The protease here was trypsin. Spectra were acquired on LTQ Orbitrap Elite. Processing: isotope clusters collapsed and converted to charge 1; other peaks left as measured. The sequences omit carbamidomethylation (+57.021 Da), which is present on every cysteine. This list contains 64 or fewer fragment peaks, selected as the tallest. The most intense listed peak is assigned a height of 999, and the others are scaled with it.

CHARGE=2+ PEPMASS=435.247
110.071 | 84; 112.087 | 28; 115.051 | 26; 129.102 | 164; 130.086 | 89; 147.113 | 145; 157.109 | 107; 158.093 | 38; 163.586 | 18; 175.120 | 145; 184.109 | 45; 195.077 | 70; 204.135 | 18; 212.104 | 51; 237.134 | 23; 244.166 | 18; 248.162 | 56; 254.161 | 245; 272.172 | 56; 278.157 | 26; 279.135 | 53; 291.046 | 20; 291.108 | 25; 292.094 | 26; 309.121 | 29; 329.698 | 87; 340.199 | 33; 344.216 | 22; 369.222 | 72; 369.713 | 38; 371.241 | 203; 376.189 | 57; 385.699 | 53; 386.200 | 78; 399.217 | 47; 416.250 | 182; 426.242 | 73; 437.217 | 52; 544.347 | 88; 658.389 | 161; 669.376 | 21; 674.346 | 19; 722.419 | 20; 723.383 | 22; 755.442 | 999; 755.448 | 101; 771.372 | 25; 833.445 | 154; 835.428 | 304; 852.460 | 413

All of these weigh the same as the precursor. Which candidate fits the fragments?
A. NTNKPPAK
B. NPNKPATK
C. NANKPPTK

B. Matching b and y ions: 3 for A, 9 for B and 4 for C.

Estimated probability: 0.99
Peak identities:
y1-H2O	129.102
y1-NH3	130.086
y1	147.113
a2	184.109
b2-NH3	195.077
b2	212.104
y2	248.162
b3-NH3	309.121
y6^2+	329.698
int(PNK)	340.199
y7-H2O^2+	369.222
y7-NH3^2+	369.713
y4	416.250
precursor-H2O^2+	426.242
b4-NH3	437.217
y5	544.347
y6	658.389
b7	723.383
y7	755.442